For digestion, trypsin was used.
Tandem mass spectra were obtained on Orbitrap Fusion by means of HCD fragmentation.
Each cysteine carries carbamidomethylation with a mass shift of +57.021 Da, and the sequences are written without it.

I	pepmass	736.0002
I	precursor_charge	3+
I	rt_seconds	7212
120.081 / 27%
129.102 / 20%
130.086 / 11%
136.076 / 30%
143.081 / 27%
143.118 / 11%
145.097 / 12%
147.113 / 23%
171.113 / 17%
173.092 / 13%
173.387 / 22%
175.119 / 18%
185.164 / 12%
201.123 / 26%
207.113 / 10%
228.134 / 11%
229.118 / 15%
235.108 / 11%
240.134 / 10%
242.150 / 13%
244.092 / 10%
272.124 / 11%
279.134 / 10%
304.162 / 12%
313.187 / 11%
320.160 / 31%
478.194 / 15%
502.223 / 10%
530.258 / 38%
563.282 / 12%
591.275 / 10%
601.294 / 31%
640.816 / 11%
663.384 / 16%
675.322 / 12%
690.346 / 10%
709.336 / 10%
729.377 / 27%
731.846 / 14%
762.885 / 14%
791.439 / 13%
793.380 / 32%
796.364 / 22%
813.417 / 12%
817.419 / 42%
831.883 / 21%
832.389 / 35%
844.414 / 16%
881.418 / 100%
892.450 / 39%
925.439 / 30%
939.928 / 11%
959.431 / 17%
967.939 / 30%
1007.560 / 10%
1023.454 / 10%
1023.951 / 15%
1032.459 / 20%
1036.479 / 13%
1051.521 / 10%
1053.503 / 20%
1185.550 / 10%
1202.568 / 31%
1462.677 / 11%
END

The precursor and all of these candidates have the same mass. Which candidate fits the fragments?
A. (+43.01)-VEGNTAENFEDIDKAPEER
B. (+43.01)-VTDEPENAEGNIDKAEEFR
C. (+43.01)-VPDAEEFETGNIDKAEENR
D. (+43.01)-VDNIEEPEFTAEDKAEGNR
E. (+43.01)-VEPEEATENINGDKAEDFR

The peptide is (+43.01)-VEGNTAENFEDIDKAPEER (A). Matched b and y ion counts: 13 for A, 3 for B, 5 for C, 4 for D and 5 for E.

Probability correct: 85%
Labelled peaks:
175.119  y1
304.162  y2
530.258  y4
601.294  y5
844.414  y7
1462.677  y12
731.846  y12++
796.364  y13++
831.883  y14++
967.939  y17++
1032.459  y18++
143.081  b1
272.124  b2
959.431  y17-NH3++
1023.454  y18-H2O++
1023.951  y18-NH3++
120.081  Imm-F
832.389  y14++ isotope